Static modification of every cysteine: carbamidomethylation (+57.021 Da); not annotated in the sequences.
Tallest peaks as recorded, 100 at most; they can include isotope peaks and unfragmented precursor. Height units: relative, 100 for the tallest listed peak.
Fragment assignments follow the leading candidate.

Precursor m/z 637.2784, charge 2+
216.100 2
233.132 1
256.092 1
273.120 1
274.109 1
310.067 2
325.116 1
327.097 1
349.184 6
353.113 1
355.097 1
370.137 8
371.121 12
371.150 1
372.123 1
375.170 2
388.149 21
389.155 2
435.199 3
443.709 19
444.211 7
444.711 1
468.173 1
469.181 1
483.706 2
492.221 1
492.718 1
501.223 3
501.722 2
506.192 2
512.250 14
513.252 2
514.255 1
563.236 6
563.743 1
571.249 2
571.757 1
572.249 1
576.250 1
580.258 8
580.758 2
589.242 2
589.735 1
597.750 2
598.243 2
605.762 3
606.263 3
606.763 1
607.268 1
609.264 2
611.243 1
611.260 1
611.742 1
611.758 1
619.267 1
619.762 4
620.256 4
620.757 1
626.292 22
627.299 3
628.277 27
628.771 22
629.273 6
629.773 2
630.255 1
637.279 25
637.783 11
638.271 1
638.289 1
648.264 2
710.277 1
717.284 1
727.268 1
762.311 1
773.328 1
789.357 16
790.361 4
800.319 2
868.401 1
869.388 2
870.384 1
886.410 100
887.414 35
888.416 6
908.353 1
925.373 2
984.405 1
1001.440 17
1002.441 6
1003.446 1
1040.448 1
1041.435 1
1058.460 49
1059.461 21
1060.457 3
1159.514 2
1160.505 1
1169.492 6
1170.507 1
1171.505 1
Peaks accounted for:
* 216.100 = b2
* 256.092 = b3-NH3
* 273.120 = b3
* 349.184 = y3
* 370.137 = b4-H2O
* 371.121 = b4-NH3
* 372.123 = b4-NH3 iso1
* 375.170 = int PYN
* 388.149 = b4
* 389.155 = b4 iso1
* 435.199 = y7-NH3^2
* 443.709 = y7^2
* 444.211 = y7^2 iso1
* 444.711 = y7^2 iso2
* 468.173 = b5-NH3
* 492.221 = y8-H2O^2
* 492.718 = y8-H2O^2 iso1
* 501.223 = y8^2
* 501.722 = y8^2 iso1
* 512.250 = y4
* 513.252 = y4 iso1
* 514.255 = y4 iso2
* 571.249 = y10-H2O^2
* 580.258 = y10^2
* 580.758 = y10^2 iso1
* 609.264 = y5-NH3
* 626.292 = y5
* 627.299 = y5 iso1
* 628.277 = precursor-H2O^2
* 628.771 = precursor-NH3^2
* 629.273 = precursor-NH3^2 iso1
* 629.773 = precursor-NH3^2 iso2
* 630.255 = b6-H2O
* 637.279 = precursor^2
* 637.783 = precursor^2 iso1
* 638.289 = precursor^2 iso2
* 648.264 = b6
* 762.311 = b7
* 789.357 = y6
* 790.361 = y6 iso1
* 868.401 = y7-H2O
* 869.388 = y7-NH3
* 870.384 = y7-NH3 iso1
* 886.410 = y7
* 887.414 = y7 iso1
* 888.416 = y7 iso2
* 908.353 = b8-NH3
* 925.373 = b8
* 984.405 = y8-NH3
* 1001.440 = y8
* 1002.441 = y8 iso1
* 1003.446 = y8 iso2
* 1040.448 = y9-H2O
* 1041.435 = y9-NH3
* 1058.460 = y9
* 1059.461 = y9 iso1
* 1060.457 = y9 iso2
* 1159.514 = y10
Match: NTGDPYNYSSR [0.99]
Calculated mass: 1272.5371 Da | Precursor mass error: +4.0 ppm | Explained intensity: 89% | Bond coverage: 8 of 10 | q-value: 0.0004 | Protein match: Cell wall protein RHD3 (BOH78_0637, A0A099P556) | Location: 120-130 | Neutral mass: 1272.542 Da | Residues whose order the peaks leave open: S9-R11

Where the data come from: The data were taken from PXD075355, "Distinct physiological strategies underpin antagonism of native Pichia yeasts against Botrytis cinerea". The study's record names Pichia kudriavzevii and Pichia kluyveri. Sample conditions: material: cells from culture; treatment: mono-culture. Protein digestion was performed with trypsin. Measured on timsTOF Pro.